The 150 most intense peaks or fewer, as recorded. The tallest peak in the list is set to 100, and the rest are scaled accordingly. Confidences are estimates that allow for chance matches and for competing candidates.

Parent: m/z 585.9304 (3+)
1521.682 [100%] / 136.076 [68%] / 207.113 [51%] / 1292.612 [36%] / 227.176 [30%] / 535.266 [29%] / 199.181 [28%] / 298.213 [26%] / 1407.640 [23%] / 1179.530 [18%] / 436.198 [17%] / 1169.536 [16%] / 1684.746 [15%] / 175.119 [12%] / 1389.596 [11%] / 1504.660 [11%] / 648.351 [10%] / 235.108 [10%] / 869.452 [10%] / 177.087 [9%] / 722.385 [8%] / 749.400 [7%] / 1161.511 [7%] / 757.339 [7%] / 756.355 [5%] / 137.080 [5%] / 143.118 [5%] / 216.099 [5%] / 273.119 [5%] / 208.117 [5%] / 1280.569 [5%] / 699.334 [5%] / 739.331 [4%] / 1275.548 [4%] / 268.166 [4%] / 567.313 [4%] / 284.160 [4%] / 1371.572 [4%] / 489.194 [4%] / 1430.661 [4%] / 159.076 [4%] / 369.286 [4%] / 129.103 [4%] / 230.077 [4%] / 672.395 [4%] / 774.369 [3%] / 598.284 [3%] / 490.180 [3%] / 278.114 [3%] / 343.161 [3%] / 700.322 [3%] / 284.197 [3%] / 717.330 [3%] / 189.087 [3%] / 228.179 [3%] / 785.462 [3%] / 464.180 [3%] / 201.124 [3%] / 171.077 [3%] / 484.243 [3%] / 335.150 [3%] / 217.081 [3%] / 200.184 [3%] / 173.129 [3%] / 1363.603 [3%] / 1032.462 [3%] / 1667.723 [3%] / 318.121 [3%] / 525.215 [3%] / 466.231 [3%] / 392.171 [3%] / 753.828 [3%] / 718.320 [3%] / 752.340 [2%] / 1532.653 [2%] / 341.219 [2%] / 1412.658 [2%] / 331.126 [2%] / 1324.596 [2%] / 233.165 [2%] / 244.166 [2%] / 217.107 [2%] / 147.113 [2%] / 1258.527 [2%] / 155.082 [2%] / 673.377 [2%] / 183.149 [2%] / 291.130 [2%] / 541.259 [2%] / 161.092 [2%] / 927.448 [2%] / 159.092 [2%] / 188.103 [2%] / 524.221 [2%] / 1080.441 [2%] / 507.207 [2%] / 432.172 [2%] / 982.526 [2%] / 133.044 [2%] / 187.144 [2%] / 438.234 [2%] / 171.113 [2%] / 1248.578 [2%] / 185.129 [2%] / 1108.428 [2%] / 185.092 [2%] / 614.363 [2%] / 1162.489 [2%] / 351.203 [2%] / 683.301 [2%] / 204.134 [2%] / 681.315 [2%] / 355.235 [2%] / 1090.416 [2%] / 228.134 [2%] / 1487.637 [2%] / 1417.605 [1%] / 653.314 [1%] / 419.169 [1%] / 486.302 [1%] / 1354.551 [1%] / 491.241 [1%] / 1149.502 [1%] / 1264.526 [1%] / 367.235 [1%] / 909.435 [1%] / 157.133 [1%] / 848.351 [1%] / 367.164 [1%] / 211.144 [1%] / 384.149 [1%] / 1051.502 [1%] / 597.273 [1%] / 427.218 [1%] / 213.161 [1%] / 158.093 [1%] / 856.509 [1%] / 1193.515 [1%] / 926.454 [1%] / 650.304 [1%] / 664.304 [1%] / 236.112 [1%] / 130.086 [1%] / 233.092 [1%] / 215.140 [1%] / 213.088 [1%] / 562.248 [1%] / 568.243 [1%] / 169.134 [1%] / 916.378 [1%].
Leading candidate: no reliable match
Observed mass: 1754.769 Da

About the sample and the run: Sample organism: Sordaria macrospora. The protease here was trypsin. MS used: Q Exactive HF. Processing: isotope clusters collapsed and converted to charge 1; other peaks left as measured.